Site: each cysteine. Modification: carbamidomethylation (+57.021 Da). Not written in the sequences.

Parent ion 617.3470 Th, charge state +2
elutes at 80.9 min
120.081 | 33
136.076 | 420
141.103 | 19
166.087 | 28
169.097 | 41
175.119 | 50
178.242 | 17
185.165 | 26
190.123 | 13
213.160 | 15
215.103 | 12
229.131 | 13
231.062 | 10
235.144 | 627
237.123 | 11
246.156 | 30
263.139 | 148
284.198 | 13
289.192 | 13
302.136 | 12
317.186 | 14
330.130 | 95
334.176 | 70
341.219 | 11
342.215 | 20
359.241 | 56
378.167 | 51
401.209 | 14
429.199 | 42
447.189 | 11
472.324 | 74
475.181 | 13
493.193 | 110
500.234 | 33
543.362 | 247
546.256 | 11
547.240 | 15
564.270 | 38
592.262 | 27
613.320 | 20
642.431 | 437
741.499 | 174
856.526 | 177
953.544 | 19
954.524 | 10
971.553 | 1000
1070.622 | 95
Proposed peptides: {"YVDDVVAIIAR": 0.99}
Modifications: none
Precursor mass error: +2.4 ppm
Explained intensity: 90%
Backbone bonds with an ion: 10 of 10
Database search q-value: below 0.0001
Residues whose order the peaks leave open: none
Labelled peaks:
120.081 | 33 "n/a"
136.076 | 420 "imm Y"
141.103 | 19 "n/a"
166.087 | 28 "n/a"
169.097 | 41 "n/a"
175.119 | 50 "y1"
178.242 | 17 "n/a"
185.165 | 26 "n/a"
190.123 | 13 "n/a"
213.160 | 15 "n/a"
215.103 | 12 "int(VD)"
229.131 | 13 "y2-NH3"
231.062 | 10 "int(DD)"
235.144 | 627 "a2"
237.123 | 11 "n/a"
246.156 | 30 "y2"
263.139 | 148 "b2"
284.198 | 13 "int(VAI)"
289.192 | 13 "n/a"
302.136 | 12 "n/a"
317.186 | 14 "n/a"
330.130 | 95 "int(VDD)"
334.176 | 70 "n/a"
341.219 | 11 "n/a"
342.215 | 20 "y3-NH3"
359.241 | 56 "y3"
378.167 | 51 "b3"
401.209 | 14 "n/a"
429.199 | 42 "int(VDDV)"
447.189 | 11 "n/a"
472.324 | 74 "y4"
475.181 | 13 "b4-H2O"
493.193 | 110 "b4"
500.234 | 33 "n/a"
543.362 | 247 "y5"
546.256 | 11 "n/a"
547.240 | 15 "n/a"
564.270 | 38 "a5"
592.262 | 27 "b5"
613.320 | 20 "n/a"
642.431 | 437 "y6"
741.499 | 174 "y7"
856.526 | 177 "y8"
953.544 | 19 "y9-H2O"
954.524 | 10 "y9-NH3"
971.553 | 1000 "y9"
1070.622 | 95 "y10"

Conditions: Species of origin: Moorella thermoacetica ATCC 39073. Proteomics of the Moorella thermoacetica-CdS photosynthetic biohybrid system, aiming to clarify electron transport, CO2 fixation and energy production. Conditions of this sample: strain: ATCC 39073. The sample was digested using trypsin. Fragmentation was carried out by HCD, with Orbitrap Fusion Lumos as the instrument.